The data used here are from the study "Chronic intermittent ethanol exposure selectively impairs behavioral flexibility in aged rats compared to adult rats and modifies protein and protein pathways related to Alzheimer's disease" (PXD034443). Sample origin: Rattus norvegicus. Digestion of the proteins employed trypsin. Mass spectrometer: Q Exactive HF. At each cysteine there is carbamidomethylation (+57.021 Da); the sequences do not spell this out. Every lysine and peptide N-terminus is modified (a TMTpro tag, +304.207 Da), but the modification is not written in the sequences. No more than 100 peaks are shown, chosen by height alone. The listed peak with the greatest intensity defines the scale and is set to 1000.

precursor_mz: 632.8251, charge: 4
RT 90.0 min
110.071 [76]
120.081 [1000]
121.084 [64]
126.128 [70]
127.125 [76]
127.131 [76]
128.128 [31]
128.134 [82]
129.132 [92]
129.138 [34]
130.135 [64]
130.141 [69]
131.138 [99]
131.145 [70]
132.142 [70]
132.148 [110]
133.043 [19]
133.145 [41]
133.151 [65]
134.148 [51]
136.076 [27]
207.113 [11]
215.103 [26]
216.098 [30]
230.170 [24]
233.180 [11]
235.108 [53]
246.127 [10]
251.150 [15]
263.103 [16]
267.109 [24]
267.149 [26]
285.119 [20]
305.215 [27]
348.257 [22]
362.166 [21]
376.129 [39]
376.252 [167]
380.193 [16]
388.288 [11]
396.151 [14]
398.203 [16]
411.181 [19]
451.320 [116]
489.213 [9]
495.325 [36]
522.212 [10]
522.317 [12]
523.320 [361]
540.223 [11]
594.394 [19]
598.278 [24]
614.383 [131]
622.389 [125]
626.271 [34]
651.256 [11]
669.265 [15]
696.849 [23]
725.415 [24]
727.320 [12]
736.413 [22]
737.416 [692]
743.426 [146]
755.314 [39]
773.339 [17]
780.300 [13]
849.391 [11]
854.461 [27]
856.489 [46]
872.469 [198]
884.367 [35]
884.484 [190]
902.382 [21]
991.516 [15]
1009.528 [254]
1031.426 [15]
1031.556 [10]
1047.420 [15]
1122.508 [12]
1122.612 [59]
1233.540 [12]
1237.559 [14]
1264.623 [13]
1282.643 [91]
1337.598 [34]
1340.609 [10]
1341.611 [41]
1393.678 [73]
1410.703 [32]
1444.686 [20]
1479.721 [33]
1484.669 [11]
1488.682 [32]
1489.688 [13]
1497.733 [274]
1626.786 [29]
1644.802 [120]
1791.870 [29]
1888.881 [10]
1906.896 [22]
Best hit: AFVDFFSQCLHEEYK (secure, 99%)
Modifications: only the fixed ones
Calculated monoisotopic mass: 2527.2703 Da
Error: +0.4 ppm
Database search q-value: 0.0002
From protein: Very-long-chain 3-oxoacyl-CoA reductase (Hsd17b12, Q6P7R8)
Protein's organism: Rattus norvegicus
Observed mass: 2527.271 Da
Ion assignments:
- immonium H, 110.07
- immonium F, 120.08
- immonium F 13C, 121.08
- reporter, 126.13
- reporter, 127.13
- reporter, 127.13
- reporter, 128.13
- reporter, 128.13
- reporter, 129.13
- reporter, 129.14
- reporter, 130.14
- reporter, 130.14
- reporter, 131.14
- reporter, 131.15
- reporter, 132.14
- reporter, 132.15
- immonium C(cam), 133.04
- reporter, 133.15
- reporter, 133.15
- reporter, 134.15
- immonium Y, 136.08
- int(FS-CO), 207.11
- int(VD), 215.10
- int(SQ), 216.10
- int(FS), 235.11
- int(LH), 251.15
- int(DF), 263.10
- int(HE), 267.11
- tag ion, 305.22
- a1, 348.26
- int(SQC), 376.13
- b1, 376.25
- int(LHE), 380.19
- int(HEE), 396.15
- int(CLH), 411.18
- y1, 451.32
- int(SQCL), 489.21
- a2, 495.33
- b2, 523.32
- int(CLHE), 540.22
- a3, 594.39
- y2, 614.38
- b3, 622.39
- y8-H2O++, 696.85
- y3-H2O, 725.42
- b4, 737.42
- y3, 743.43
- y4-H2O, 854.46
- a5, 856.49
- y4, 872.47
- b5, 884.48
- y5-H2O, 991.52
- y5, 1009.53
- b6, 1031.56
- y6, 1122.61
- y7-H2O, 1264.62
- y7, 1282.64
- y8-NH3, 1393.68
- y8, 1410.70
- y9-H2O, 1479.72
- y9, 1497.73
- y10-H2O, 1626.79
- y10, 1644.80
- y11, 1791.87
- y12-H2O, 1888.88
- y12, 1906.90